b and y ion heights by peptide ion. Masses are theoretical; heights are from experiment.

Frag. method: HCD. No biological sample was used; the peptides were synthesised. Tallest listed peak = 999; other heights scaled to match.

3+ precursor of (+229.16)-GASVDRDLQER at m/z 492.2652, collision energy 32
175.12 509 y1
287.19 20 b1
304.16 80 y2
358.23 60 b2
408.23 130 b6^2+
408.72 839 y6^2+
432.22 130 y3
445.26 330 b3
465.75 509 b7^2+
522.29 200 b8^2+
544.33 200 b4
545.30 340 y4
559.28 20 y9^2+
586.32 360 b9^2+
594.80 40 y10^2+
650.84 639 b10^2+
660.33 999 y5

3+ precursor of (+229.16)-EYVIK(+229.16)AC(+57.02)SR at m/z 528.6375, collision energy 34
175.12 999 y1
262.15 110 y2
359.21 959 b1
422.18 80 y3
425.74 60 y5^2+
482.28 140 y6^2+
493.22 220 y4
522.28 569 b2
531.82 160 y7^2+
546.35 739 b5^2+
581.87 450 b6^2+
613.35 559 y8^2+
621.34 589 b3
661.88 260 b7^2+
705.40 390 b8^2+
734.43 230 b4
850.48 140 y5
963.56 170 y6
1062.63 60 y7
1225.69 60 y8

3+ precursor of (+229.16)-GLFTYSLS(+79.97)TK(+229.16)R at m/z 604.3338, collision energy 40
175.12 959 y1
266.69 130 y2^2+
287.19 310 b1
317.22 250 y3^2+
400.28 639 b2
547.34 999 b3
648.39 999 b4
811.46 320 b5
898.49 230 b6
1011.57 60 b7

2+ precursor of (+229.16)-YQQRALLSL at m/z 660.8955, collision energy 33
132.10 90 y1
219.13 500 y2
332.22 80 y3
393.23 280 b1
403.23 430 b4^2+
438.75 180 b5^2+
495.29 549 b6^2+
521.29 170 b2
551.83 999 b7^2+
595.35 809 b8^2+
649.35 80 b3
672.44 60 y6
800.50 70 y7
928.56 140 y8
989.57 40 b6
1102.66 50 b7

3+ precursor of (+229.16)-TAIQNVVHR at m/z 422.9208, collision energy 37
156.59 20 y2^2+
175.12 320 y1
206.13 10 y3^2+
312.18 190 y2
331.22 220 b1
402.26 999 b2
411.25 340 y3
510.31 120 y4
515.34 539 b3
624.36 200 y5
643.40 230 b4
752.42 40 y6
757.44 140 b5

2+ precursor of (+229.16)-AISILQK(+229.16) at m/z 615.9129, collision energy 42
301.21 999 b1
376.28 440 y1
414.29 420 b2
501.32 699 b3
504.33 330 y2
614.41 340 b4
617.42 310 y3
727.49 180 b5
730.50 80 y4
817.53 170 y5
855.55 60 b6
930.62 60 y6

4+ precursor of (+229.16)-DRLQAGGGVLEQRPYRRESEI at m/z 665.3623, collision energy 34
251.15 158 b2^2+
345.20 210 b1
492.77 105 b8^2+
537.30 263 b13^3+
542.31 315 b9^2+
598.85 315 b10^2+
614.38 53 b3
663.37 999 b11^2+
667.35 736 y10^2+
676.04 158 b16^3+
727.40 105 b12^2+
894.97 53 y15^2+
923.48 105 y16^2+
959.00 105 y17^2+
1049.54 53 y8

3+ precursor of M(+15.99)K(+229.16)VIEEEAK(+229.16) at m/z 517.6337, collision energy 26
302.69 40 b3^2+
353.20 40 y4^2+
359.23 250 b4^2+
376.28 849 y1
417.72 50 y5^2+
423.75 200 b5^2+
447.31 999 y2
474.27 140 y6^2+
488.27 310 b6^2+
505.30 160 b2
552.79 370 b7^2+
576.36 709 y3
588.31 200 b8^2+
604.37 170 b3
705.40 599 y4
717.45 160 b4
834.44 320 y5
846.50 60 b5
947.52 80 y6

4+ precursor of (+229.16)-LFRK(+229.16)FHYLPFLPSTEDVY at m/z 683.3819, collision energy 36
182.08 220 y1
281.15 70 y2
343.25 10 b1
484.30 40 b7^3+
521.99 230 b8^3+
554.34 250 b9^3+
603.36 999 b10^3+
641.06 959 b11^3+
644.41 110 b6^2+
673.41 50 b12^3+
702.42 60 b13^3+
725.94 200 b7^2+
736.10 10 b14^3+
779.12 20 b15^3+
782.48 450 b8^2+
817.46 150 b16^3+
831.01 80 b9^2+
904.54 500 b10^2+
961.08 410 b11^2+
1053.13 20 b13^2+
1225.69 10 b16^2+

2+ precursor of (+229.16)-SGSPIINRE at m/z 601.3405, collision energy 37
148.06 41 y1
304.16 55 y2
317.20 150 b1
374.22 96 b2
418.20 55 y3
443.24 110 y8^2+
461.26 575 b3
527.81 205 b8^2+
531.29 68 y4
558.31 27 b4
671.39 999 b5
741.43 246 y6
784.48 301 b6
828.46 55 y7
885.48 205 y8
898.52 164 b7

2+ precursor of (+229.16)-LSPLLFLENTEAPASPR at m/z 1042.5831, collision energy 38
175.12 80 y1
272.17 180 y2
343.25 999 b1
359.20 90 y3
430.29 969 b2
527.29 280 y5
598.33 490 y6
640.42 340 b4
727.37 60 y7
753.51 310 b5
828.42 70 y8
900.58 180 b6
942.46 160 y9
1013.66 70 b7
1071.51 110 y10
1142.70 70 b8
1184.59 130 y11
1256.75 30 b9
1331.66 180 y12
1357.79 20 b10
1444.74 90 y13
1486.84 40 b11
1557.87 50 b12
1654.88 140 y15
1741.91 70 y16

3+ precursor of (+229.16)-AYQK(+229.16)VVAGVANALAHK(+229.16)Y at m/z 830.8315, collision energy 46
182.08 70 y1
301.21 599 b1
464.27 370 b2
475.30 759 b4^2+
524.83 709 b5^2+
539.34 999 y2
574.37 579 b6^2+
592.33 470 b3
609.88 430 b7^2+
638.39 909 b8^2+
676.40 460 y3
687.93 280 b9^2+
723.45 360 b10^2+
747.44 370 y4
780.47 350 b11^2+
815.99 140 b12^2+
949.59 200 b4
1048.66 180 b5
1147.72 90 b6
1218.76 80 b7

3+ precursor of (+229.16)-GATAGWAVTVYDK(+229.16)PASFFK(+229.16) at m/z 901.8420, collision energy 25
358.23 30 b2
376.28 150 y1
523.34 30 y2
530.31 40 b4
587.34 190 b5
641.90 999 y7^2+
757.44 20 y4
773.41 70 b6
780.94 80 y9^2+
830.48 40 y10^2+
844.45 50 b7
890.00 370 b13^2+
925.53 230 y6
930.54 50 y12^2+
943.52 90 b8
966.06 50 y13^2+
974.04 40 b15^2+
1017.56 70 b16^2+
1059.10 210 y14^2+
1087.61 80 y15^2+
1123.12 60 y16^2+
1164.63 60 b18^2+
1173.65 100 y17^2+
1421.73 310 b12

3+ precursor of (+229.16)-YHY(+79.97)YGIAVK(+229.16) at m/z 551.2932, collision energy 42
265.65 360 b2^2+
376.28 859 y1
387.16 759 b3^2+
393.23 340 b1
468.70 230 b4^2+
475.34 559 y2
497.21 460 b5^2+
530.29 999 b2
546.38 719 y3
659.47 70 y4
716.49 140 y5
773.32 140 b3
879.55 30 y6
936.39 60 b4
993.41 150 b5
1106.49 10 b6